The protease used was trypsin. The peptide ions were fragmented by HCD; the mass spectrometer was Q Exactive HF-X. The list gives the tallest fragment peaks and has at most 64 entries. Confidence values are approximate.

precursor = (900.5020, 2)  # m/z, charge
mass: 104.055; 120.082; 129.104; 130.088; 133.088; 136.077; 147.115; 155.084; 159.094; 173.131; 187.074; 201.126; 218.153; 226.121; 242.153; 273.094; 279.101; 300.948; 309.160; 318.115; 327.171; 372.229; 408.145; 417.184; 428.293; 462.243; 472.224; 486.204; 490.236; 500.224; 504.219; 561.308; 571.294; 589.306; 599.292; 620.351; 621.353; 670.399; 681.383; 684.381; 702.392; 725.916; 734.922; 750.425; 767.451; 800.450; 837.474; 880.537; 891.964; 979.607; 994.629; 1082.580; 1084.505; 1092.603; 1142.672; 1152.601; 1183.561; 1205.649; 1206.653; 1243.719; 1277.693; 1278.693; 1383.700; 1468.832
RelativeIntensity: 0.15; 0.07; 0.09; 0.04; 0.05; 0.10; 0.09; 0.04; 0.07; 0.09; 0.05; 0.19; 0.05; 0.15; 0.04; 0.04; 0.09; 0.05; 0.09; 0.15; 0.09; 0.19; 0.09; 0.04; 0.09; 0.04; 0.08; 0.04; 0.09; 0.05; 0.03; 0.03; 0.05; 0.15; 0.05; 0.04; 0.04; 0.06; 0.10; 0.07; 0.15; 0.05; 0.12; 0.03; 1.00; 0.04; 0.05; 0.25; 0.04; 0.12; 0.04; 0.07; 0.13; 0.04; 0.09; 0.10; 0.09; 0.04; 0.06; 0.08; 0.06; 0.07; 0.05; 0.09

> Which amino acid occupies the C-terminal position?
K, lysine.

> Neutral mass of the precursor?
The neutral mass is 1798.989 Da, from (m/z − 1.00728) × 2.

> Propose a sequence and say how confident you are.
#1 SLMPGATYVLPPAQNLK, 0.99

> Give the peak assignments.
767.451 is y(7); 880.537 is y(8); 201.126 is b(2); 589.306 is internal-PGATYV; 104.055 is Imm-M; 226.121 is internal-PGA; 734.922 is y(14)++; 979.607 is y(9); 136.077 is Imm-Y; 490.236 is internal-PGATY; 147.115 is y(1); 129.104 is y(1)-H2O; 1142.672 is y(10); 327.171 is internal-PGAT; 1468.832 is y(14); 173.131 is a(2); 1243.719 is y(11); 670.399 is y(6); 725.916 is y(14)-H2O++; 155.084 is internal-PG; 800.450 is y(15)++; 130.088 is y(1)-NH3; 750.425 is y(7)-NH3

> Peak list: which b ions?
b2.

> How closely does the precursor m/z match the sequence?
Error in ppm: +13.5 (calculated m/z 900.4898).

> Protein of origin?
Rqc2 homolog RqcH (rqcH, A0AB35FWZ1, Leuconostoc gelidum), residues 155 to 171; it is shared, with other genes numbering 1.